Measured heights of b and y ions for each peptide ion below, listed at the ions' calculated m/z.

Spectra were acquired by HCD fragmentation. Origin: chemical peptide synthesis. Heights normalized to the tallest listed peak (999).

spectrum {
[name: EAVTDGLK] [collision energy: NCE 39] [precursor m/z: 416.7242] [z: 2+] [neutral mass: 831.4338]
[147.1128,839] = y1, [201.0870,150] = b2, [260.1969,210] = y2, [317.2183,999] = y3,
[432.2453,430] = y4, [533.2930,989] = y5, [632.3614,210] = y6, [703.3985,30] = y7
}

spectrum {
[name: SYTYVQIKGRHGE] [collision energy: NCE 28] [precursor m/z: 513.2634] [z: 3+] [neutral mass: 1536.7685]
[251.1026,110] = b2, [352.1503,20] = b3, [462.7541,30] = y8++, [512.2883,110] = y9++,
[555.2634,40] = y5, [593.8200,180] = y10++, [644.3439,999] = y11++, [683.3583,30] = y6,
[725.8755,40] = y12++, [796.4424,20] = y7
}

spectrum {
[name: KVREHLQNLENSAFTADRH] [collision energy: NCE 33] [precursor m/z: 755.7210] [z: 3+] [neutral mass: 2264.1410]
[156.0768,380] = y1, [249.6246,20] = y4++, [300.1484,30] = y5++, [312.1779,529] = y2,
[325.6903,150] = b5++, [373.6826,40] = y6++, [382.2323,270] = b6++, [384.2718,110] = b3,
[409.2012,10] = y7++, [427.2048,110] = y3, [446.2616,440] = b7++, [452.7172,20] = y8++,
[498.2419,270] = y4, [503.2831,999] = b8++, [513.3143,80] = b4, [559.8251,390] = b9++,
[574.2599,30] = y10++, [599.2896,539] = y5, [624.3464,280] = b10++, [650.3733,360] = b5,
[681.3679,190] = b11++, [687.8235,20] = y12++, [724.8839,80] = b12++, [746.3580,579] = y6,
[760.4024,60] = b13++, [763.4573,310] = b6, [817.3951,330] = y7, [891.5159,130] = b7,
[904.4272,310] = y8, [1005.5588,100] = b8, [1018.4701,380] = y9, [1147.5127,210] = y10,
[1247.6855,30] = b10, [1260.5967,40] = y11, [1374.6396,20] = y12
}

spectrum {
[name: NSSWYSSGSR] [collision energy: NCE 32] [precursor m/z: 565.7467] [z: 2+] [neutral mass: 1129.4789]
[175.1190,90] = y1, [202.0822,480] = b2, [262.1510,20] = y2, [289.1143,70] = b3,
[319.1725,70] = y3, [406.2045,140] = y4, [421.6932,40] = y7++, [493.2365,659] = y5,
[656.2998,999] = y6, [842.3792,689] = y7, [929.4112,669] = y8, [1016.4432,60] = y9
}

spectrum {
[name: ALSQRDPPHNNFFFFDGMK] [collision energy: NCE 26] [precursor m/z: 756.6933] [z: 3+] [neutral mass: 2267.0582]
[147.1128,97] = y1, [335.1747,129] = y3, [501.7594,64] = b9++, [558.7809,64] = b10++,
[615.8024,64] = b11++, [671.3471,999] = b6, [702.3137,64] = y11++, [744.3385,64] = y6,
[762.8707,64] = b13++, [768.3999,64] = b7, [799.3665,967] = y13++, [891.4069,64] = y7,
[967.4526,97] = b16++, [1042.4758,64] = y17++, [1061.4836,32] = b18++, [1266.5612,64] = y10
}

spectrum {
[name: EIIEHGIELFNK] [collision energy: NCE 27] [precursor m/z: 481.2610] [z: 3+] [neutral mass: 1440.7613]
[147.1128,80] = y1, [243.1339,80] = b2, [261.1557,220] = y2, [340.1741,30] = b6++,
[408.2242,260] = y3, [479.2613,539] = y8++, [521.3082,260] = y4, [543.7825,420] = y9++,
[591.3137,70] = b10++, [600.3246,999] = y10++, [650.3508,290] = y5, [656.8666,40] = y11++,
[679.3409,80] = b6, [763.4349,30] = y6, [792.4250,50] = b7, [820.4564,200] = y7,
[957.5153,40] = y8
}

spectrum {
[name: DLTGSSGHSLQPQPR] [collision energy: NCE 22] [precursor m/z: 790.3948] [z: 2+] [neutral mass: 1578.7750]
[272.1717,240] = y2, [497.2831,999] = y4, [553.7887,170] = y10++, [597.3047,90] = y11++,
[625.3416,350] = y5, [625.8154,450] = y12++, [676.3393,829] = y13++, [732.8813,549] = y14++,
[738.4257,260] = y6, [755.3318,320] = b8, [825.4577,450] = y7, [842.3639,130] = b9,
[955.4479,340] = b10, [962.5167,130] = y8, [1019.5381,270] = y9, [1083.5065,739] = b11,
[1106.5702,170] = y10, [1250.6237,90] = y12, [1308.6179,100] = b13
}